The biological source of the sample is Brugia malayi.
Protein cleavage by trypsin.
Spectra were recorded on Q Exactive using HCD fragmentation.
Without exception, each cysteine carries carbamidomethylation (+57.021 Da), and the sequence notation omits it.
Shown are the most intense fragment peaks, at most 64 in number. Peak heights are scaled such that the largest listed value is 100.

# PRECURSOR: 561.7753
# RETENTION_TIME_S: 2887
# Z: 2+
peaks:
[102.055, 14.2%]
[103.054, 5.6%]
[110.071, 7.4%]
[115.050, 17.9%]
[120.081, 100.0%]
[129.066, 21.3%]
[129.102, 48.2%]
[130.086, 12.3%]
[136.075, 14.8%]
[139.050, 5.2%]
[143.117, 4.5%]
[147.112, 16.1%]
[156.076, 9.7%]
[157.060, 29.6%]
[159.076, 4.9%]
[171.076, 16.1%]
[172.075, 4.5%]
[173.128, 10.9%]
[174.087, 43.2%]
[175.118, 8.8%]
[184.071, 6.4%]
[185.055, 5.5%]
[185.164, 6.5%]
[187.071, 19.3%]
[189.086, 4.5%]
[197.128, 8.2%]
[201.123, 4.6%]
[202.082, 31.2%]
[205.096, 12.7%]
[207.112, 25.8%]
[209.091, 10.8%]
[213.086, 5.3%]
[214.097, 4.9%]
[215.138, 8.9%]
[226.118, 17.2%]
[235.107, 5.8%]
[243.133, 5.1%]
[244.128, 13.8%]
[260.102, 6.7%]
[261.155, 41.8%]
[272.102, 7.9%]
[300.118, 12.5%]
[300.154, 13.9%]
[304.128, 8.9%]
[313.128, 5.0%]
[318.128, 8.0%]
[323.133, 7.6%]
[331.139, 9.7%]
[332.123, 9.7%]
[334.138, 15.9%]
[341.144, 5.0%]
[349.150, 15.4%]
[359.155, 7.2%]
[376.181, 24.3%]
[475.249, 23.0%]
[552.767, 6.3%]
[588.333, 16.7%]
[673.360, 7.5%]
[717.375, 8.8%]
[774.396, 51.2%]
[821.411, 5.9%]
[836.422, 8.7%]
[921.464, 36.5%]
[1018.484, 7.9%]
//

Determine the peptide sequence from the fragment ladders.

The precursor at m/z 561.7753, charge 2+, has a neutral mass of 1121.536 Da.

y series | from C-terminus | start H2O + H+ (19.018):
y1 147.112: +128.094 = K
y2 261.155: +114.043 = N
y3 376.181: +115.026 = D
y4 475.249: +99.068 = V
y5 588.333: +113.084 = L/I
y6 717.375: +129.042 = E
y7 774.396: +57.021 = G
y8 921.464: +147.068 = F
Last y ion to whole peptide (MH+): 201.08 = a gap that fits N + S (order open)

b series, read from the N-terminus, starting from a proton (1.007):
b2 202.082: +201.075 = a gap that fits N + S (order open)
b3 349.150: +147.068 = F

Together the steps give {201.075}FGELVDNK, with each open stretch written as its mass. L is written for L/I.

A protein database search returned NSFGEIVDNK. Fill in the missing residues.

The gap of 201.075 is NS, calculated 201.075.
Its calculated mass is 1121.535 Da, and the precursor gives 1121.536.

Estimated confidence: 99%
Interpreted peaks:
- 102.055: Imm-E
- 120.081: Imm-F
- 129.102: y1-H2O
- 130.086: y1-NH3
- 147.112: y1
- 159.076: int GE-CO
- 174.087: a2
- 184.071: b2-H2O
- 185.055: b2-NH3
- 187.071: int GE
- 202.082: b2
- 205.096: int FG
- 207.112: int SF-CO
- 215.138: int EI-CO
- 235.107: int SF
- 243.133: int EI
- 244.128: y2-NH3
- 261.155: y2
- 300.154: int GEI
- 331.139: b3-H2O
- 332.123: b3-NH3
- 334.138: int FGE
- 349.150: b3
- 359.155: y3-NH3
- 376.181: y3
- 475.249: y4
- 552.767: prec-H2O^2
- 588.333: y5
- 717.375: y6
- 774.396: y7
- 921.464: y8